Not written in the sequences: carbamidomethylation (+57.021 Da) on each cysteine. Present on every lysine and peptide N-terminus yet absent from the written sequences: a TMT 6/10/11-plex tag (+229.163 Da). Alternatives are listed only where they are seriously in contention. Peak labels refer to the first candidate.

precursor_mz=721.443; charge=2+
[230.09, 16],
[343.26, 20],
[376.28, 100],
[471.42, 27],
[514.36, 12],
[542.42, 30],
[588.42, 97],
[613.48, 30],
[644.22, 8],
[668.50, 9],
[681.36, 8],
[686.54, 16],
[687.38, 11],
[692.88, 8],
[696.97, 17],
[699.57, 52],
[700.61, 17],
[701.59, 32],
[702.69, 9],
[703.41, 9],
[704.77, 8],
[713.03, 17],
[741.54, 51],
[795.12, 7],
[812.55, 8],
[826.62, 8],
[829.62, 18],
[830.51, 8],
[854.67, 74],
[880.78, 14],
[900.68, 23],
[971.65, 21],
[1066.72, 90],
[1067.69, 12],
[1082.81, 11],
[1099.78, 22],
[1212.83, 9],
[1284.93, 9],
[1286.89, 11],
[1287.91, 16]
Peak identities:
376.28,y1
588.42,y3
701.59,y4
829.62,y5
900.68,y6
971.65,y7
1099.78,y8
343.26,b1
471.42,b2
542.42,b3
613.48,b4
741.54,b5
854.67,b6
1066.72,b8
812.55,y5-NH3
514.36,a3
826.62,a6
702.69,y4 iso1
830.51,y5 iso1
1067.69,b8 iso1
Candidate sequences:
1. LQAAQLPDK [0.99]
Modifications: only the fixed ones
Chemical formula: C59[13C]8H114N14[15N]2O18
Theoretical neutral mass: 1440.8706 Da
Matched intensity: 71%
Bonds covered: 7 of 8
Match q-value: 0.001
Source protein: Macrosialin (Cd68, P31996)
Precursor neutral mass: 1440.871 Da
Residues whose order the peaks leave open: P7-D8

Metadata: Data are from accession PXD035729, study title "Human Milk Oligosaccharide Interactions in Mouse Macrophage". Species of origin: Mus musculus. Sample details: strain: RAW 264.7; material: macrophage cells; extract: streptavidin enrichment of probe-crosslinked proteins. The sample was digested using trypsin. Fragmentation method: CID. Fragments were measured at unit resolution, so match them within 0.5 m/z.